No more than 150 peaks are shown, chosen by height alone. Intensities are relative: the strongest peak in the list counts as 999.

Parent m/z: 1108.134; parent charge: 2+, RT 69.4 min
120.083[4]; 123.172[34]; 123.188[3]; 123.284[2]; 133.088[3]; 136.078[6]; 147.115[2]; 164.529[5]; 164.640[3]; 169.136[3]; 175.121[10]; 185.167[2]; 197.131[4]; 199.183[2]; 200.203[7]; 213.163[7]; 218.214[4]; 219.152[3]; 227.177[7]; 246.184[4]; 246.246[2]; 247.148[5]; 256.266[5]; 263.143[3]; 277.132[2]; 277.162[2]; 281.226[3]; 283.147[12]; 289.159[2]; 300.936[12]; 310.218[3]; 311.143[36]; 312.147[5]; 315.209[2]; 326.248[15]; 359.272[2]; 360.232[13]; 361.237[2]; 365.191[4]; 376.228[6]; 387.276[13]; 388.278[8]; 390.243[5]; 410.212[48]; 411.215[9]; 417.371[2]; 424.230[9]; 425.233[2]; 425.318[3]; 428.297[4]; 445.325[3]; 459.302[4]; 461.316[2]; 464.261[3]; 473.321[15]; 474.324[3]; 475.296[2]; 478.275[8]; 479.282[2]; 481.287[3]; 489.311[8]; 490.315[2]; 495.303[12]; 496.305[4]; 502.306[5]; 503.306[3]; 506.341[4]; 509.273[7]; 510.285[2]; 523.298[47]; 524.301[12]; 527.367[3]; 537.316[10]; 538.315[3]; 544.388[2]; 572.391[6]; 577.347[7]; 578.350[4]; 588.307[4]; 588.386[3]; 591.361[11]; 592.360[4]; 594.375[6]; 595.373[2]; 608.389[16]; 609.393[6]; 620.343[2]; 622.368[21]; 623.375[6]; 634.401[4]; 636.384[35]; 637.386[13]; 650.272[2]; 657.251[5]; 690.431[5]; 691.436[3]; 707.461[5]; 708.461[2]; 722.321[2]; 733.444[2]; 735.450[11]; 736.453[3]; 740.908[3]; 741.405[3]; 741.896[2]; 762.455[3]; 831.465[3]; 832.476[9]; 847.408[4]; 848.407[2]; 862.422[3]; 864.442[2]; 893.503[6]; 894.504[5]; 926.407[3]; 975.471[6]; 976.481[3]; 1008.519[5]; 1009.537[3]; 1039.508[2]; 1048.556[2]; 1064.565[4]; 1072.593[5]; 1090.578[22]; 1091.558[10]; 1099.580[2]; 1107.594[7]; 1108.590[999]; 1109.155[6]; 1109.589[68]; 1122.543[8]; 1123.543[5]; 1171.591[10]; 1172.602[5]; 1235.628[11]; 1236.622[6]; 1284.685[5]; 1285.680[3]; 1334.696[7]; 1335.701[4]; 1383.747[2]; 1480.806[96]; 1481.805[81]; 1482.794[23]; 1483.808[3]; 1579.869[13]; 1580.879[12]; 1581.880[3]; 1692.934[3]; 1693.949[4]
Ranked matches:
#1 YFVLLVPVLYDMQQFIVK [99%]
Mods: none
Chemical formula: C110H167N21O25S
Monoisotopic mass: 2214.2163 Da
Explained intensity: 30%
Observed mass: 2214.253 Da
Peaks accounted for: [(147.115, "y1"), (246.184, "y2"), (359.272, "y3"), (506.341, "y4"), (634.401, "y5"), (762.455, "y6"), (893.503, "y7"), (1008.519, "y8"), (1171.591, "y9"), (1284.685, "y10"), (1383.747, "y11"), (1480.806, "y12"), (740.908, "y12++"), (1579.869, "y13"), (1692.934, "y14"), (311.143, "b2"), (410.212, "b3"), (523.298, "b4"), (636.384, "b5"), (735.450, "b6"), (489.311, "y4-NH3"), (283.147, "a2"), (495.303, "a4"), (608.389, "a5"), (707.461, "a6"), (169.136, "internal-VP-CO"), (185.167, "internal-VL-CO"), (197.131, "internal-VP"), (199.183, "internal-LL-CO"), (213.163, "internal-VL"), (219.152, "internal-FV-CO"), (227.177, "internal-LL"), (247.148, "internal-FV"), (310.218, "internal-LVP"), (326.248, "internal-VLL"), (360.232, "internal-FVL"), (376.228, "internal-VLY"), (425.318, "internal-VLLV"), (473.321, "internal-FVLL"), (588.307, "internal-PVLYD"), (120.083, "Imm-F"), (136.078, "Imm-Y"), (312.147, "b2 M+1"), (361.237, "internal-FVL M+1"), (411.215, "b3 M+1"), (474.324, "internal-FVLL M+1"), (490.315, "y4-NH3 M+1"), (496.305, "a4 M+1"), (524.301, "b4 M+1"), (609.393, "a5 M+1"), (637.386, "b5 M+1"), (708.461, "a6 M+1"), (736.453, "b6 M+1"), (741.405, "y12++ M+1"), (894.504, "y7 M+1"), (1172.602, "y9 M+1"), (1285.680, "y10 M+1"), (1481.805, "y12 M+1"), (1580.879, "y13 M+1"), (1581.880, "y13 M+2"), (1693.949, "y14 M+1")]

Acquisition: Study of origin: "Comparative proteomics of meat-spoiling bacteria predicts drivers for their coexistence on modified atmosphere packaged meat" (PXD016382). Conditions of this sample: material: bacterial cells; medium: meat simulation medium; time: exponential growth phase. Protease: trypsin. Instrument: Q Exactive HF-X; fragmentation: HCD.